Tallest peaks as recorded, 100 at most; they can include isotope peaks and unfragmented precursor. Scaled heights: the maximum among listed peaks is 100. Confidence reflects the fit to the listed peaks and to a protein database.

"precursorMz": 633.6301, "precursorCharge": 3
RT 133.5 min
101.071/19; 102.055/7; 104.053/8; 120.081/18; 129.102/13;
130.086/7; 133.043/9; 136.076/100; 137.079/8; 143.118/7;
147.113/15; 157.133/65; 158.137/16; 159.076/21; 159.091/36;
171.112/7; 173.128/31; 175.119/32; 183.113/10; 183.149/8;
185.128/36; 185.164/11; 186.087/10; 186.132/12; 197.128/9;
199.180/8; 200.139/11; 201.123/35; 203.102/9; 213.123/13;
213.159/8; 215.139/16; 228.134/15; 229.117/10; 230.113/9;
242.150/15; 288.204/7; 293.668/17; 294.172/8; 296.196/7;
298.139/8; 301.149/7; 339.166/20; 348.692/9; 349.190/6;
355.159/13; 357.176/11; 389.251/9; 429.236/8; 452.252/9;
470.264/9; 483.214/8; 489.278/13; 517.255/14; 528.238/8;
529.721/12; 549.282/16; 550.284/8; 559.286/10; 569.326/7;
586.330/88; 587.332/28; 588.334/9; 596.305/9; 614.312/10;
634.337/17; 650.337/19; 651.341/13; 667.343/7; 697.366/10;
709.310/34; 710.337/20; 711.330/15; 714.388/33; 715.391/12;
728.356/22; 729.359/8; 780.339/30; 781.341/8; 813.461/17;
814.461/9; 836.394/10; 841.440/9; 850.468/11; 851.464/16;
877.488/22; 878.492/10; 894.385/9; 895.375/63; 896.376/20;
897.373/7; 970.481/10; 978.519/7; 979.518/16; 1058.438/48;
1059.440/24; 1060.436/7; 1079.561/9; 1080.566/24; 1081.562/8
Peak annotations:
175.119	y1+ +R
288.204	y2+ +L
389.251	y3+ +T
549.282	y4+ +C(+57.02)
709.310	y5+ +C(+57.02)
355.159	y5++
895.375	y7+ +N(+0.98)A
1058.438	y8+ +Y
529.721	y8++
201.123	b2+ +LS
429.236	b4+ +LD
614.312	b6+ +GQ
728.356	b7+ +N
841.440	b8+ +I
183.113	b2-H2O+
296.196	b3-H2O+
596.305	b6-H2O+
711.330	b7-NH3+
173.128	a2+
101.071	immonium Q
133.043	immonium C(cam)
136.076	immonium Y
137.079	immonium Y 13C
550.284	y4+ 13C
729.359	b7+ 13C
896.376	y7+ 13C
897.373	y7+ 13C2
1059.440	y8+ 13C
1060.436	y8+ 13C2
Proposed sequence: LSLDGQNIYN(+0.98)AC(+57.02)C(+57.02)TLR 0.99
Bond coverage: 11 of 15
Source protein: Polypyrimidine tract-binding protein 1 (PTBP1, P26599)
Residues: 239-254
Protein's organism: Homo sapiens
Observed mass: 1897.868 Da
Residues whose order the peaks leave open: L1-S2, L3-D4, G5-Q6, N10-A11

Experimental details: Source organism: Homo sapiens. Conditions of this sample: material: colorectal tissue, microdissected cells (FFPE); clinical group: adenoma. The digesting enzyme was trypsin. Dissociation method: HCD.